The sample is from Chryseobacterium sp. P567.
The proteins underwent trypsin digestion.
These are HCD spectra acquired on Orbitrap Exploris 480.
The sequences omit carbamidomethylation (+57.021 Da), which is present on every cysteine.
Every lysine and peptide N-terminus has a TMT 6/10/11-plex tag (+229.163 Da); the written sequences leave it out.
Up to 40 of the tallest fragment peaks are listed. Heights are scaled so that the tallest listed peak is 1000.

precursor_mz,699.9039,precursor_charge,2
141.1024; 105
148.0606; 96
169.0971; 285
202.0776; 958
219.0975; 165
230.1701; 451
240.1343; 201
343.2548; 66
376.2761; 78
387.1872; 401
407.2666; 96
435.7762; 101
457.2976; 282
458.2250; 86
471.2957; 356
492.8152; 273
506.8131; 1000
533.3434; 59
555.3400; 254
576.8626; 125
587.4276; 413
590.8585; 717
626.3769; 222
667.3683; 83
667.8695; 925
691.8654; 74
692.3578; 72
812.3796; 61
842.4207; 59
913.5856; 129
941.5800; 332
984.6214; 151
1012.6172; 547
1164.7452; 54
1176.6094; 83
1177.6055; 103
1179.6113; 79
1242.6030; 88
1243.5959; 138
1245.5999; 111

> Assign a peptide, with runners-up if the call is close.
* KPEGAAPAAE 0.99

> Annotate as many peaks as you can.
internal AP-CO 141.10, y1 148.06, internal AP 169.10, y2 219.10, tag ion 230.17, internal AAP 240.13, y4 387.19, y5 458.23, b5^2 471.30, b6^2 506.81, b7^2 555.34, b1 587.43, b8^2 590.86, b9^2 626.38, y9 812.38, a5 913.59, b5 941.58, a6 984.62, b6 1012.62

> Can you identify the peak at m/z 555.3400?
The ion b7^2 accounts for m/z 555.3400: the first 7 residues (KPEGAAP), charge 2+.

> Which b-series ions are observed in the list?
b1, b5, b6, b7, b8 and b9.